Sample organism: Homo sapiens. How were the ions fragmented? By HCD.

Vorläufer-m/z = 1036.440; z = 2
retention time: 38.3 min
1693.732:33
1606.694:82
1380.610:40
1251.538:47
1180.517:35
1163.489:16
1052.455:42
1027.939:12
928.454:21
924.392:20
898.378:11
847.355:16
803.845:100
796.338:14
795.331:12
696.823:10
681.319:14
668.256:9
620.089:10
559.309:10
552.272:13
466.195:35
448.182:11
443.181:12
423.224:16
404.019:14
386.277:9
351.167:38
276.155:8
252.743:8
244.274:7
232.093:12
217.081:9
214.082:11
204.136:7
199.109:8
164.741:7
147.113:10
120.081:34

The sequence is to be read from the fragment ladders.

The precursor's neutral mass is 2070.865 Da, given m/z 1036.440 and charge 2+.

y ions, from the C-terminus, starting at water plus a proton (19.018):
y1 147.113: +128.095 = K
y2 276.155: +129.042 = E
y3 423.224: +147.069 = F
y4 552.272: +129.048 = E
y5 681.319: +129.047 = E
y6 796.338: +115.019 = D
y7 924.392: +128.054 = Q
y8 1052.455: +128.063 = Q
y9 1180.517: +128.062 = Q
y10 1251.538: +71.021 = A
y(n) 1606.694: +355.156 = unidentified residues
y(n) 1693.732: +87.038 = S
From the last y ion to the whole peptide (MH+): 378.14 = unidentified residues

b ladder as read from the N-terminus, with a proton (1.007) as the base:
b(n) 232.093: +231.086 = possibly A + C(+57.02)
b(n) 466.195: +234.102 = possibly A + Y, or F + S, or H + P

The complement of y 1693.732 lies 147.06 from b 232.093: F

Combined: [231.086 Da]FS[355.156 Da]AQQQDEEFEK. These steps give only the mass of each gap.

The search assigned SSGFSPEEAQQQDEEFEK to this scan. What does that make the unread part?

Gap 231.086 -> SSG (231.086)
Gap 355.156 -> PEE (355.138)
Its calculated mass is 2070.865 Da, and the precursor gives 2070.865.

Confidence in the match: 99%
Annotated peaks: {"803.85": "y13²⁺", "1606.69": "y13", "1251.54": "y10", "1052.46": "y8", "1380.61": "y11", "466.20": "b5", "1180.52": "y9", "120.08": "imm(F)", "1693.73": "y14", "924.39": "y7", "847.36": "y14²⁺", "1163.49": "y9-NH3", "423.22": "y3", "796.34": "y6", "681.32": "y5", "552.27": "y4", "1027.94": "precursor-NH3²⁺", "232.09": "b3", "443.18": "internal SPEE", "795.33": "y13-NH3²⁺", "448.18": "b5-H2O", "214.08": "b3-H2O", "147.11": "y1", "276.16": "y2"}